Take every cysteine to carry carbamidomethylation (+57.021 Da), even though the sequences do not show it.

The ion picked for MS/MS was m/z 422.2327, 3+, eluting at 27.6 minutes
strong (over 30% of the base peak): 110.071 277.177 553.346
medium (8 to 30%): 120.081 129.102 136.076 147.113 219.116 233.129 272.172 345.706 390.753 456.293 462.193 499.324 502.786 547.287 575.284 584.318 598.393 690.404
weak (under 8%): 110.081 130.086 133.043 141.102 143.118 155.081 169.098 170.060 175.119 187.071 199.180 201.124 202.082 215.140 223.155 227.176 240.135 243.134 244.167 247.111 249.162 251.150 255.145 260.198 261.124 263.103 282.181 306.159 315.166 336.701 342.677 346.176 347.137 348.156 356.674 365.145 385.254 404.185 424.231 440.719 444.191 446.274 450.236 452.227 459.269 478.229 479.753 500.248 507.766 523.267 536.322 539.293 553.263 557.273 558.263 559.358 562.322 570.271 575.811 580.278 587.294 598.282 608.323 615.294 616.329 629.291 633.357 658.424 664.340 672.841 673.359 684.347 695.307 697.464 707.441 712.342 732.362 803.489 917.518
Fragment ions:
mz,ion
110.071,imm(H)
136.076,imm(Y)
141.102,PA-CO internal
169.098,PA internal
175.119,y1
202.082,SN internal
223.155,LH-CO internal
233.129,a2
251.150,LH internal
255.145,y2-NH3
261.124,b2
272.172,y2
277.177,y5^2
282.181,PAI internal
315.166,SNL internal
345.706,y6^2
347.137,YSN-H2O internal
348.156,b3
356.674,b6^2
365.145,YSN internal
385.254,y3
440.719,b8^2
444.191,b4-H2O
452.227,SNLH internal
456.293,y4
459.269,y8^2
462.193,b4
478.229,YSNL internal
502.786,y9^2
536.322,y5-NH3
547.287,a5
553.346,y5
557.273,b5-H2O
575.284,b5
584.318,y10^2
684.347,a6
690.404,y6
712.342,b6
803.489,y7
Peptide matches:
  PYSNLHPAIPR, probability 90%
Formula: C58H89N17O15
Monoisotopic mass: 1263.6724 Da
Measured neutral mass: 1263.676 Da

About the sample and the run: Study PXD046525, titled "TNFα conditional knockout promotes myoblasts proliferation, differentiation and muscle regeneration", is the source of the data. The sample comes from Mus musculus. Recorded for this sample: material: primary myoblasts; genotype: floxed control (Tnf flox); time: 2 days differentiation; extract: nuclear protein fraction. The peptides result from digestion with trypsin. Tandem mass spectra were obtained on Orbitrap Exploris 480 by means of HCD fragmentation.